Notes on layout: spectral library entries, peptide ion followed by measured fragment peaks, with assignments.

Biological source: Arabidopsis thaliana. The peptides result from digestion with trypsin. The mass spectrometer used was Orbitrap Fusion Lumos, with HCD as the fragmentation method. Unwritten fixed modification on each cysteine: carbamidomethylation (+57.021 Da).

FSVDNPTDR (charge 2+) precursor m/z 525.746
- 120.072 → 8
- 120.080 → 100 imm. F
- 129.102 → 24
- 130.086 → 9
- 133.061 → 9
- 136.075 → 28
- 141.065 → 9
- 147.112 → 16
- 159.075 → 13
- 169.099 → 10
- 175.118 → 68 y1
- 179.767 → 12
- 185.164 → 12
- 188.691 → 11
- 201.122 → 11
- 205.095 → 11
- 207.112 → 57 a2
- 217.098 → 14 b2-H2O
- 235.107 → 44 b2
- 305.160 → 42
- 316.164 → 18 b3-H2O
- 402.256 → 10
- 438.857 → 11
- 439.751 → 14
- 450.208 → 12
- 477.203 → 10
- 488.246 → 71 y4
- 509.252 → 18
- 529.279 → 19
- 583.797 → 19
- 602.289 → 90 y5
- 639.304 → 15
- 648.306 → 19
- 662.372 → 16
- 717.317 → 88 y6
- 793.047 → 14
- 808.986 → 11
- 816.383 → 67 y7
- 903.415 → 64 y8
Certainty: 0.99

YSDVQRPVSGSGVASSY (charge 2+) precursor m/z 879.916
- 136.076 → 71 imm. Y
- 140.307 → 13
- 145.488 → 17
- 147.076 → 19 internal-SS-CO
- 152.057 → 15
- 175.071 → 32 internal-SS
- 182.081 → 86 y1
- 197.129 → 23 internal-PV
- 198.277 → 17
- 223.108 → 35 a2
- 251.103 → 55 b2
- 263.250 → 21
- 269.114 → 76 y2
- 270.146 → 28
- 366.129 → 31 b3
- 382.968 → 25
- 608.285 → 30 b12-H2O++
- 617.297 → 31 b12++
- 653.333 → 27
- 663.805 → 24
- 749.352 → 31 b6
- 917.480 → 28 a8
- 945.482 → 36 b8
- 946.488 → 36 b8 isotope
- 1148.588 → 25 y12-H2O
- 1176.569 → 26 b11
- 1233.587 → 100 b12
- 1304.663 → 92 a13
- 1332.667 → 34 b13
- 1333.659 → 40 b13 isotope
- 1375.701 → 76 y14-H2O
- 1403.688 → 42 b14
Certainty: 0.99